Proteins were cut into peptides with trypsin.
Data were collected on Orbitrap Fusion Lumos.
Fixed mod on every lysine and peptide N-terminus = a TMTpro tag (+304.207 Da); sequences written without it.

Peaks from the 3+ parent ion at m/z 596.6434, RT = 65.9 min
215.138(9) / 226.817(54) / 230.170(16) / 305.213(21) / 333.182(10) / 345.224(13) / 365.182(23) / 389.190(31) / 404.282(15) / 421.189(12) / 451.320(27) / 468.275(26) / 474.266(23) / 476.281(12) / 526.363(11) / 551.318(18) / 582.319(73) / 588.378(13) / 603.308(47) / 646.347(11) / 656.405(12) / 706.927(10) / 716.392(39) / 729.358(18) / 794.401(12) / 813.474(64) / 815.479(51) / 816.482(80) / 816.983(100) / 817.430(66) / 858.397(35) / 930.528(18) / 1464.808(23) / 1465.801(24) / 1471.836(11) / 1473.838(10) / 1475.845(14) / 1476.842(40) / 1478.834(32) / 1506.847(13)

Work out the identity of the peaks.
345.224 → y3
474.266 → y4
603.308 → y5
716.392 → y6
930.528 → y8
468.275 → b1
582.319 → b2
729.358 → b3
858.397 → b4
794.401 → b4-CH4SO
305.213 → tag ion

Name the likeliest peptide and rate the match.
YNM[Oxidation]ELTLEEAVR [99%]

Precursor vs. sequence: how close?
The mass error is -0.7 ppm, as the calculated m/z is 596.6438.